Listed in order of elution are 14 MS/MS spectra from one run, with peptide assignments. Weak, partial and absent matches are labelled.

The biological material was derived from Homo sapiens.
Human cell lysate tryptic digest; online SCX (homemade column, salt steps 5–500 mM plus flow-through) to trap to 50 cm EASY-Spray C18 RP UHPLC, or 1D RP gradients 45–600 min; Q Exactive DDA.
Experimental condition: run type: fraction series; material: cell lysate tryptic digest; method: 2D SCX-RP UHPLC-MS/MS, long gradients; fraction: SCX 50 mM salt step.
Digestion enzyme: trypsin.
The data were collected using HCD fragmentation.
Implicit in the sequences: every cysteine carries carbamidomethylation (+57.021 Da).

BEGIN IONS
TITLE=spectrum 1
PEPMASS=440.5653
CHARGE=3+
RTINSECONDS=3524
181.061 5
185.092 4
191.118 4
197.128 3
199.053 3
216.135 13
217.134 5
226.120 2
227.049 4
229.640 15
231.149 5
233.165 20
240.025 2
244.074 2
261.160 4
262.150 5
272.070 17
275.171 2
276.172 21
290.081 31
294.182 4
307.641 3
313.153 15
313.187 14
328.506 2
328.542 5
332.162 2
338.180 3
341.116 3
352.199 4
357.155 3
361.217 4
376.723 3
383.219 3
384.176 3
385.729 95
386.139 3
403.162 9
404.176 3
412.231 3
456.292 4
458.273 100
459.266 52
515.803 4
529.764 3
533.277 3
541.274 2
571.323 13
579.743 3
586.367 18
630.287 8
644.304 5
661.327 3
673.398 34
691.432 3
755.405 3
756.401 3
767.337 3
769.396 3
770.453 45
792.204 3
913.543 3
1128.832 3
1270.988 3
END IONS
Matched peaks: 262.150 y2 +SR | 361.217 y3 +V | 458.273 y4 +P | 229.640 y4^2+ | 586.367 y5 +K | 673.398 y6 +S | 770.453 y7 +P | 385.729 y7^2+ | 459.266 y8^2+ +F | 515.803 y9^2+ +I | 290.081 b2 +CQ[Deamidated] | 403.162 b3 +I | 529.764 b9^2+ | 376.723 y7-H2O^2+ | 571.323 y10-H2O^2+ | 272.070 b2-H2O | 386.139 b3-NH3 | 185.092 internal PS | 197.128 internal PV | 216.135 internal SK | 233.165 internal IF-CO | 261.160 internal IF | 313.187 internal PSK | 332.162 internal FPS
Rank 1: CQ[Deamidated]IFPSKPVSR
Estimated confidence: near certain
Theoretical neutral mass: 1318.6704 Da
Neutral mass: 1318.674 Da

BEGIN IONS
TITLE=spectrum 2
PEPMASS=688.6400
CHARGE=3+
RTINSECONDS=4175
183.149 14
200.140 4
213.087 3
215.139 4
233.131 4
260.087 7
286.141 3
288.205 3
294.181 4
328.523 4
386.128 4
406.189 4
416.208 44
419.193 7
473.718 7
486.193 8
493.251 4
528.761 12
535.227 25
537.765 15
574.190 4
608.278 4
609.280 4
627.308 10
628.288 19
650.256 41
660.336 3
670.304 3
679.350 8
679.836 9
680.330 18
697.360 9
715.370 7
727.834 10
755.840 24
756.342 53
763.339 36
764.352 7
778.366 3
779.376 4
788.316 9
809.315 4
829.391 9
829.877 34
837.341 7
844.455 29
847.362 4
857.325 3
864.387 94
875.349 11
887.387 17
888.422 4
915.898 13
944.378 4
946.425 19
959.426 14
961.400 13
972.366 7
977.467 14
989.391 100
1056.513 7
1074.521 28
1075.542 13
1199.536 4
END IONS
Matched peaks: 406.189 y3 +CAR | 535.227 y4 +E | 650.256 y5 +D | 763.339 y6 +L | 864.387 y7 +T | 977.467 y8 +L | 1074.521 y9 +P | 537.765 y9^2+ | 416.208 b3 +RMQ | 628.288 b5 +PD | 788.316 b6 +C | 875.349 b7 +S | 989.391 b8 +N | 1199.536 b10 +PL | 847.362 y7-NH3 | 1056.513 y9-H2O | 528.761 y9-H2O^2+ | 972.366 b8-NH3 | 486.193 b8-H2O^2+ | 755.840 b13-H2O^2+ | 961.400 a8 | 213.087 internal PD | 215.139 internal LT | 574.190 internal PDCSN | 756.342 b13-H2O^2+ isotope
Rank 1: RMQPDCSNPLTLDECAR isolated at M+1
Estimated confidence: very likely
Theoretical neutral mass: 2061.9030 Da
Neutral mass: 2062.898 Da (M+1 peak)

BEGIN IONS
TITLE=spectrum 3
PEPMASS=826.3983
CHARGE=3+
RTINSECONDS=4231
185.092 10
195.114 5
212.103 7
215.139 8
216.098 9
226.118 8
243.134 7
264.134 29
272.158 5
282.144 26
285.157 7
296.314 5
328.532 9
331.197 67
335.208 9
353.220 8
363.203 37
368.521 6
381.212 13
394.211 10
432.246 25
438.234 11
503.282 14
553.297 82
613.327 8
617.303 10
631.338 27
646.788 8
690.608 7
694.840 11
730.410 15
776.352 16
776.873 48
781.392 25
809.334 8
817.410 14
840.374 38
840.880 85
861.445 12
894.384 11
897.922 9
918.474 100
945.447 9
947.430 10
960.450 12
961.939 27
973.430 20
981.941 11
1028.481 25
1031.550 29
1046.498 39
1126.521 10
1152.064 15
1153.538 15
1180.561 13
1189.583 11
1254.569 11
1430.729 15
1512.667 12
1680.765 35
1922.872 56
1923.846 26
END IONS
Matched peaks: 331.197 y3 +PSK | 432.246 y4 +T | 503.282 y5 +A | 631.338 y6 +Q | 730.410 y7 +V | 861.445 y8 +M | 918.474 y9 +G | 1031.550 y10 +L | 1430.729 y14 | 1153.538 y22^2+ | 285.157 b3 +VAN | 945.447 b9 | 1046.498 b10 +T | 613.327 y6-H2O | 1180.561 y23-NH3^2+ | 1028.481 b10-H2O | 1126.521 b11-NH3
Rank 1: VANTSSFHTTPNTSLGMVQATPSK isolated at M+1
Estimated confidence: likely
Close rivals: VANTSSFHTTPN[Deamidated]TSLGMVQATPSK - long shot
Neutral mass: 2476.173 Da (M+1 peak)

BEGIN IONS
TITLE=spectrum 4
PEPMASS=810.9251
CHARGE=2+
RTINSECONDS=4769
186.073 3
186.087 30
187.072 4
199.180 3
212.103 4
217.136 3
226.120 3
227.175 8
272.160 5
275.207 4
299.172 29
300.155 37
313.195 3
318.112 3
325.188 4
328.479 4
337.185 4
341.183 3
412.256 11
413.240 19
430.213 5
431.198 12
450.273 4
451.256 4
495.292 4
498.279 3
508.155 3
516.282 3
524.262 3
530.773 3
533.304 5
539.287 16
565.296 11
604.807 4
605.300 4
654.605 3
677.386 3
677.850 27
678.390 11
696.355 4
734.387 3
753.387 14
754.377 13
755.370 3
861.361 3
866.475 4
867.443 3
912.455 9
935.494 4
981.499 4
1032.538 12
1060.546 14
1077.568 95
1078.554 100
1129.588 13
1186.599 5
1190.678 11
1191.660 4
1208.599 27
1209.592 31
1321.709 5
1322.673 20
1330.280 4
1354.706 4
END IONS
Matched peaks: 275.207 y2 +KK | 533.304 y5 +GSN | 753.387 y7 +GY | 866.475 y8 +I | 1077.568 y10 +PN | 539.287 y10^2+ | 1208.599 y11 +M | 604.807 y11^2+ | 187.072 b2 +GQ[Deamidated] | 300.155 b3 +I | 413.240 b4 +L | 755.370 b7 +MPN | 516.282 y5-NH3 | 1060.546 y10-NH3 | 530.773 y10-NH3^2+ | 272.160 a3 | 325.188 internal PNI | 1209.592 y11 isotope
Rank 1: GQ[Deamidated]ILMPNIGYGSNKK
Estimated confidence: likely
Close rivals: GQILMPN[Deamidated]IGYGSNKK - long shot
Neutral mass: 1619.836 Da
Likely co-fragmented peptide: GPLPAGPPPEDVPGPPK [z=2] - 495.292 y5 | 1032.538 y10 | 1129.588 y11 | 1354.706 y14

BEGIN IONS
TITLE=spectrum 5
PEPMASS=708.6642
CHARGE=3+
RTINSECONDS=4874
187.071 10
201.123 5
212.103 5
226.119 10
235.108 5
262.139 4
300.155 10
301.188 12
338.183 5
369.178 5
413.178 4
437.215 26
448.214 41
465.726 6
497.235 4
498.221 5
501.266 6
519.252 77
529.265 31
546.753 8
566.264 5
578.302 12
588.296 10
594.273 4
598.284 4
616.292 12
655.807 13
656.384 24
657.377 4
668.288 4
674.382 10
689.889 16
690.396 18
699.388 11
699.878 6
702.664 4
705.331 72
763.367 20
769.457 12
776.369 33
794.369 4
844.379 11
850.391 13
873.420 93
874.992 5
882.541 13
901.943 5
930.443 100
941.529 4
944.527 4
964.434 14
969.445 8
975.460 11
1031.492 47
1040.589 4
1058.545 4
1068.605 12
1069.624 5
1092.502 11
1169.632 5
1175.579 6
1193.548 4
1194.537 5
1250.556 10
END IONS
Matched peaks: 448.214 y4 | 519.252 y5 +A | 705.331 y6 +W | 776.369 y7 +A | 873.420 y8 +P | 437.215 y8^2+ | 930.443 y9 +G | 465.726 y9^2+ | 1031.492 y10 +T | 529.265 b5 | 616.292 b6 +S | 763.367 b7 +F | 850.391 b8 +S | 964.434 b9 +N | 1092.502 b10 +Q | 546.753 b10^2+ | 1193.548 b11 +T | 1250.556 b12 +G | 226.119 b2-H2O | 598.284 b6-H2O | 794.369 b15-NH3^2+ | 501.266 a5 | 588.296 a6 | 702.664 prec-NH3^3+ | 201.123 internal IS | 235.108 internal SF
Rank 1: KDDGISFSNQTGPAWAGSER isolated at M+1
Estimated confidence: very likely
Theoretical neutral mass: 2121.9716 Da
Neutral mass: 2122.971 Da (M+1 peak)

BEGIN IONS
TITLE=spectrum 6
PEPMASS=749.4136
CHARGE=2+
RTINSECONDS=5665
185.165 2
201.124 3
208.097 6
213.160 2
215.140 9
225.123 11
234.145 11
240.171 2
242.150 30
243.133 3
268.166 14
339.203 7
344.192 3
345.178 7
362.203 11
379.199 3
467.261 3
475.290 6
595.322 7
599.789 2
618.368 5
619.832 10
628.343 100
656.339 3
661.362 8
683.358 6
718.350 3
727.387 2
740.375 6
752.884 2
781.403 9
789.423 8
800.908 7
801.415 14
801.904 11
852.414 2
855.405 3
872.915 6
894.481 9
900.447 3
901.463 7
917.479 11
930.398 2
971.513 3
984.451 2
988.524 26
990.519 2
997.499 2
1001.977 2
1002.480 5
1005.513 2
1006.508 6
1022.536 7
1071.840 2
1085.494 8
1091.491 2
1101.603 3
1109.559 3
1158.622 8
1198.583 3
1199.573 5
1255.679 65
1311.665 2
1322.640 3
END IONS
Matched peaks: 234.145 y2 +SK | 362.203 y3 +Q | 475.290 y4 +I | 661.362 y5 +W | 789.423 y6 +Q | 917.479 y7 +Q | 988.524 y8 +A | 1101.603 y9 +I | 1158.622 y10 +G | 1255.679 y11 +P | 628.343 y11^2+ | 242.150 b2 +LQ | 339.203 b3 +P | 1022.536 b9 | 344.192 y3-H2O | 345.178 y3-NH3 | 900.447 y7-NH3 | 619.832 y11-NH3^2+ | 683.358 y12-H2O^2+ | 225.123 b2-NH3 | 379.199 b4-NH3 | 1005.513 b9-NH3 | 268.166 internal PGI | 467.261 internal PGIAQ | 595.322 internal PGIAQQ | 1006.508 b9-NH3 isotope
Rank 1: LQPGIAQQWIQSK isolated at M+1
Estimated confidence: very likely
Theoretical neutral mass: 1495.8147 Da
Neutral mass: 1496.813 Da (M+1 peak)

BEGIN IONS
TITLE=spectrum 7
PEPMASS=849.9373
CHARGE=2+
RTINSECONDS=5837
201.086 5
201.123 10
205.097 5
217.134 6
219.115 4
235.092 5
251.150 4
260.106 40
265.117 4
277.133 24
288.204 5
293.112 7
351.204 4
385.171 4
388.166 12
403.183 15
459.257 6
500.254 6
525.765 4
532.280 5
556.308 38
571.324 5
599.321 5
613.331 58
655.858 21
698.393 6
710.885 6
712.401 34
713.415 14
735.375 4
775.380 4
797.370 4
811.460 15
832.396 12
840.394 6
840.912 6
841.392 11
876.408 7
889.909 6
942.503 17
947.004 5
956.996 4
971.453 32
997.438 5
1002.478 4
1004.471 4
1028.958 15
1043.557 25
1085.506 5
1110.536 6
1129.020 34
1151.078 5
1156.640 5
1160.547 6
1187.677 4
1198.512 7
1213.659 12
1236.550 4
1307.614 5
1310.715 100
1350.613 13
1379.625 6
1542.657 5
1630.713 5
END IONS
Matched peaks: 459.257 y5 | 556.308 y6 +P | 613.331 y7 +G | 712.401 y8 +V | 811.460 y9 +V | 942.503 y10 +M | 1043.557 y11 +T | 1156.640 y12 +L | 1213.659 y13 +G | 1310.715 y14 +P | 655.858 y14^2+ | 260.106 b3 +AGM | 388.166 b4 +Q | 710.885 y15-H2O^2+ | 351.204 internal VGPP | 500.254 internal PGLTM | 599.321 internal PGLTMV
Rank 1: AGMQPGLTMVVGPPGTGK isolated at M+1
Estimated confidence: very likely
Theoretical neutral mass: 1696.8640 Da
Neutral mass: 1697.860 Da (M+1 peak)

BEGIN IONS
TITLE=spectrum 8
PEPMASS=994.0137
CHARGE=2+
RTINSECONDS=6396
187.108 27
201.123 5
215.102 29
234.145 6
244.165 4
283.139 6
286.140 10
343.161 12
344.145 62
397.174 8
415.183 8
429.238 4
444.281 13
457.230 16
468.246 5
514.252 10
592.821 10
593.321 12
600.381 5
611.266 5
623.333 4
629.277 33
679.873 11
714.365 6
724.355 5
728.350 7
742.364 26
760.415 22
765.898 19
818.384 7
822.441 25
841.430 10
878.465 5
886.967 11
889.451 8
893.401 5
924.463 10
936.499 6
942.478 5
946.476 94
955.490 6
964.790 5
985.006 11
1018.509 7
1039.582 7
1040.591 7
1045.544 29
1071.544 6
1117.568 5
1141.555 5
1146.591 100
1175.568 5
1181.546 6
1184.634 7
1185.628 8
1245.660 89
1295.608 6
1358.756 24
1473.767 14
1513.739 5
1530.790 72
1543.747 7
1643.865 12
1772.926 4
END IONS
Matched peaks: 234.145 y2 +SK | 444.281 y4 +PL | 600.381 y5 +R | 760.415 y6 +C | 889.451 y7 +E | 946.476 y8 +G | 1045.544 y9 +V | 1146.591 y10 +T | 1245.660 y11 +V | 623.333 y11^2+ | 1358.756 y12 +I | 679.873 y12^2+ | 1473.767 y13 +D | 1530.790 y14 +G | 765.898 y14^2+ | 1643.865 y15 +I | 822.441 y15^2+ | 1772.926 y16 +Q[Deamidated] | 886.967 y16^2+ | 936.499 y17^2+ +V | 215.102 b2 +DV | 344.145 b3 +Q[Deamidated] | 457.230 b4 +I | 514.252 b5 +G | 629.277 b6 +D | 742.364 b7 +I | 841.430 b8 +V | 942.478 b9 +T | 1543.747 b14 | 611.266 b6-H2O | 724.355 b7-H2O | 924.463 b9-H2O | 187.108 a2 | 714.365 a7 | 985.006 prec-H2O^2+ | 201.123 internal VT | 286.140 internal IGD | 415.183 internal Q[Deamidated]IGD
Rank 1: DVQ[Deamidated]IGDIVTVGECRPLSK
Estimated confidence: near certain
Theoretical neutral mass: 1986.0092 Da
Neutral mass: 1986.013 Da

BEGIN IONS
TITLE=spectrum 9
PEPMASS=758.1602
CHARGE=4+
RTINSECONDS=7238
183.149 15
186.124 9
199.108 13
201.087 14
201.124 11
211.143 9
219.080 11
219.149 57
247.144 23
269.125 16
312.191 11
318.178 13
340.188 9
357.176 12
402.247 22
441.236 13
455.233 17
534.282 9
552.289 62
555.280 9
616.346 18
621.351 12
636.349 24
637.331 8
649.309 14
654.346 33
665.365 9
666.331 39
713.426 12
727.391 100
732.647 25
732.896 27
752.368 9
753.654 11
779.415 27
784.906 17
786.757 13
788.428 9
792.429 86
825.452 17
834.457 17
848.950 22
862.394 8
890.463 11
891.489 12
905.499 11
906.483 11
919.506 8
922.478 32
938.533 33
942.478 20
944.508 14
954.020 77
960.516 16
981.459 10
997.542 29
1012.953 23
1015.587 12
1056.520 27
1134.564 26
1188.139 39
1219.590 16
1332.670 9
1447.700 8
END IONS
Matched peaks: 402.247 y3 +INR | 616.346 y5 +VD | 621.351 y10^2+ | 727.391 y12^2+ +PD | 784.906 y13^2+ +D | 848.950 y14^2+ +K | 905.499 y15^2+ +I | 954.020 y16^2+ +P | 636.349 y16^3+ | 997.542 y17^2+ +S | 665.365 y17^3+ | 1188.139 y21^2+ | 792.429 y21^3+ | 825.452 y22^3+ +V | 906.483 y24^3+ +EN | 732.647 y26^4+ +PL | 199.108 b2 +TP | 312.191 b3 +L | 441.236 b4 +E | 555.280 b5 +N | 654.346 b6 +V | 922.478 b9 +PGN | 788.428 b15^2+ | 357.176 y6-H2O^2+ | 637.331 b6-NH3 | 779.415 b15-H2O^2+ | 753.654 prec-NH3^4+ | 183.149 internal PL-CO | 201.124 internal LS | 211.143 internal PL | 269.125 internal PGN | 340.188 internal PLE | 732.896 y26^4+ isotope
Rank 1: TPLENVPGNLSPIKDPDRLLQDVDINR isolated at M+1
Estimated confidence: very likely
Theoretical neutral mass: 3027.5989 Da
Neutral mass: 3028.612 Da (M+1 peak)

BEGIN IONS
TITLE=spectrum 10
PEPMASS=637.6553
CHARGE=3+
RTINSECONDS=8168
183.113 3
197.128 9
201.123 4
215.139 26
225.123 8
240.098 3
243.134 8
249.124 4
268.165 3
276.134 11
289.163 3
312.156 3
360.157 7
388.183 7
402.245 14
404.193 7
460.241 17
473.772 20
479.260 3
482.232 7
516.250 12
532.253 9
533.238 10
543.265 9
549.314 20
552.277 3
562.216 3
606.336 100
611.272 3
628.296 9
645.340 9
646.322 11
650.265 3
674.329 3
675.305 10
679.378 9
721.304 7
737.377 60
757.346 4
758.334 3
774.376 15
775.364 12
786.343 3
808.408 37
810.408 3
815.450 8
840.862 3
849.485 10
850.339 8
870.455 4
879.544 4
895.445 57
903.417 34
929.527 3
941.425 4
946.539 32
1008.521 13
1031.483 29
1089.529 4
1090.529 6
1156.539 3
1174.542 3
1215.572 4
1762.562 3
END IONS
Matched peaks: 289.163 y2 +NR | 402.245 y3 +L | 549.314 y4 +F | 606.336 y5 +G | 737.377 y6 +M | 808.408 y7 +A | 895.445 y8 +S | 1008.521 y9 +L | 276.134 b2 +FQ | 404.193 b3 +Q | 533.238 b4 +Q[Deamidated] | 646.322 b5 +L | 775.364 b6 +E | 903.417 b7 +Q | 757.346 b6-H2O | 758.334 b6-NH3 | 183.113 internal LS-H2O | 201.123 internal LS | 215.139 internal Q[Deamidated]L-CO | 243.134 internal Q[Deamidated]L
Rank 1: FQQQ[Deamidated]LEQLSAMGFLNR
Estimated confidence: very likely
Theoretical neutral mass: 1909.9356 Da
Neutral mass: 1909.944 Da

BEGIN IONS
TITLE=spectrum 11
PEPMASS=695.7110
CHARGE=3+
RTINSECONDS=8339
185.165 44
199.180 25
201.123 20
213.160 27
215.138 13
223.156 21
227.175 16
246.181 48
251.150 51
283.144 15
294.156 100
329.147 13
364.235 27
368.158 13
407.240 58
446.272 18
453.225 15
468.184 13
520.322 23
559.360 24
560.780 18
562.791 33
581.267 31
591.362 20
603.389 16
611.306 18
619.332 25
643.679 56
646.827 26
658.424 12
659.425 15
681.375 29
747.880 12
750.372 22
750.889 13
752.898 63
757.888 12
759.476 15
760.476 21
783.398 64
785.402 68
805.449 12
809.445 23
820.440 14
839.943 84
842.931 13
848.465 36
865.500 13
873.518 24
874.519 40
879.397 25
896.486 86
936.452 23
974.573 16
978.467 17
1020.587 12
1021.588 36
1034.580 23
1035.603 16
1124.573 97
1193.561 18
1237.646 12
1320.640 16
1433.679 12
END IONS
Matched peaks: 246.181 y2 +VK | 1124.573 y9 | 562.791 y9^2+ | 1237.646 y10 +L | 619.332 y10^2+ | 747.880 y12^2+ +QE | 783.398 y13^2+ +A | 839.943 y14^2+ +I | 896.486 y15^2+ +L | 643.679 y16^3+ +H | 294.156 b2 +[Carbamyl]-LH | 407.240 b3 +L | 520.322 b4 +I | 591.362 b5 +A | 848.465 b7 +QE | 329.147 internal AQE | 364.235 internal HLI
Rank 1: [Carbamyl]-LHLIAQELPFDRFSEVK
Estimated confidence: very likely
Theoretical neutral mass: 2084.1055 Da
Neutral mass: 2084.111 Da

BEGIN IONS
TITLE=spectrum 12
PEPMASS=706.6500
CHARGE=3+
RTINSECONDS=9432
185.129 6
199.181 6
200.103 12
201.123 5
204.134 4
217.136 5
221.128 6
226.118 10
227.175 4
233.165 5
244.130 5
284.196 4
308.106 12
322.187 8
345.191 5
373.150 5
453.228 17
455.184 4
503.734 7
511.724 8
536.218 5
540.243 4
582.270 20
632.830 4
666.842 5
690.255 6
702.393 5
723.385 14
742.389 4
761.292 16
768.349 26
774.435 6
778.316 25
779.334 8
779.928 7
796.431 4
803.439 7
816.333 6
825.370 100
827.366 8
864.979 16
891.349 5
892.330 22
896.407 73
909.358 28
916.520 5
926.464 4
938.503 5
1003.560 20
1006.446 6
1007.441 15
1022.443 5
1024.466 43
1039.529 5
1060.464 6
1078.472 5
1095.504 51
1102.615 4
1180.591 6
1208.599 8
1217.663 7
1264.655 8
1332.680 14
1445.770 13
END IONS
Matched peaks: 322.187 y2 +FR | 453.228 y3 +M | 582.270 y4 +E | 768.349 y5 +W | 825.370 y6 +G | 896.407 y7 +A | 1024.466 y8 +Q | 1095.504 y9 +A | 308.106 b2 +FC | 536.218 b4 +ID | 778.316 b7 +NGA | 909.358 b8 +M | 1022.443 b9 +I | 1006.446 y8-H2O | 1007.441 y8-NH3 | 503.734 y8-H2O^2+ | 1078.472 y9-NH3 | 690.255 b6-NH3 | 761.292 b7-NH3 | 891.349 b8-H2O | 892.330 b8-NH3 | 185.129 internal IA | 200.103 internal AQ | 373.150 internal GWE
Rank 1: FCIDNGAMIAQAGWEMFR isolated at M+1
Estimated confidence: very likely
Theoretical neutral mass: 2115.9329 Da
Neutral mass: 2116.928 Da (M+1 peak)

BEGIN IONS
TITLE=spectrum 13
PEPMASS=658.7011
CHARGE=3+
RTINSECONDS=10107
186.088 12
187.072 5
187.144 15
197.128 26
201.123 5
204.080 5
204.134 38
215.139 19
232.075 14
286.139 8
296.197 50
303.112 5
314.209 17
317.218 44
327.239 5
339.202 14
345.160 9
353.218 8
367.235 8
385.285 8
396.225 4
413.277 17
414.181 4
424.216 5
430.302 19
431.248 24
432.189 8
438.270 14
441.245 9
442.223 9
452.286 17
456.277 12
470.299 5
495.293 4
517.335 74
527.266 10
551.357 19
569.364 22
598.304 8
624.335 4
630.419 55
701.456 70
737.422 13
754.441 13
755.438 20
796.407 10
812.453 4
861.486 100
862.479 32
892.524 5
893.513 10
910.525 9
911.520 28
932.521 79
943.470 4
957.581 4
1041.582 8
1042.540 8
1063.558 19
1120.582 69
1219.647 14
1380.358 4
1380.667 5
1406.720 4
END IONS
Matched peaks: 204.134 y2 +GK | 317.218 y3 +L | 430.302 y4 +I | 517.335 y5 +S | 630.419 y6 +I | 701.456 y7 +A | 861.486 y8 +C | 431.248 y8^2+ | 932.521 y9 +A | 1063.558 y10 +M | 1120.582 y11 +G | 1219.647 y12 +V | 215.139 b2 +IT | 314.209 b3 +V | 413.277 b4 +V | 470.299 b5 +G | 569.364 b6 +V | 754.441 b8 +GQ | 910.525 b10 +VG | 1041.582 b11 +M | 197.128 b2-H2O | 296.197 b3-H2O | 452.286 b5-H2O | 551.357 b6-H2O | 737.422 b8-NH3 | 892.524 b10-H2O | 893.513 b10-NH3 | 187.144 a2 | 186.088 internal GQ | 201.123 internal TV | 204.080 internal AC-CO | 232.075 internal AC | 303.112 internal ACA | 345.160 internal CAI | 432.189 internal CAIS | 755.438 b8 isotope
Rank 1: ITVVGVGQVGMACAISILGK isolated at M+1
Estimated confidence: very likely
Theoretical neutral mass: 1972.0849 Da
Neutral mass: 1973.081 Da (M+1 peak)

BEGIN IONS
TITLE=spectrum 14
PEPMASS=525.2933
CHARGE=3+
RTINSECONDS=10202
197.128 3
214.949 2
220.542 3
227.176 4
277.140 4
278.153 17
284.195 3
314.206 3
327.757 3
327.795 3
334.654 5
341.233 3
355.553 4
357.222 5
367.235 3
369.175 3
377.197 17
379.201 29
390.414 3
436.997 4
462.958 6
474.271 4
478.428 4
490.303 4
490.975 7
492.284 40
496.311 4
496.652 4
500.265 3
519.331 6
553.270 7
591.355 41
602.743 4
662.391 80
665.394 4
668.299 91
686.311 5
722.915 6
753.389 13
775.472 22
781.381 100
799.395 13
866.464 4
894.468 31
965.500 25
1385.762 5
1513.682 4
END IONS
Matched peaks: 278.153 y2 +MK | 379.201 y3 +T | 492.284 y4 +L | 591.355 y5 +V | 662.391 y6 +A | 775.472 y7 +L | 665.394 y12^2+ | 722.915 y13^2+ +N[Deamidated] | 686.311 b6 | 799.395 b7 +I | 474.271 y4-H2O | 553.270 b5-H2O | 277.140 b5-H2O^2+ | 668.299 b6-H2O | 334.654 b6-H2O^2+ | 781.381 b7-H2O | 894.468 b8-H2O | 965.500 b9-H2O | 227.176 internal IL | 284.195 internal LAV | 314.206 internal VLT
Rank 1: EN[Deamidated]GLRDILAVLTMK
Estimated confidence: near certain
Theoretical neutral mass: 1572.8545 Da
Neutral mass: 1572.858 Da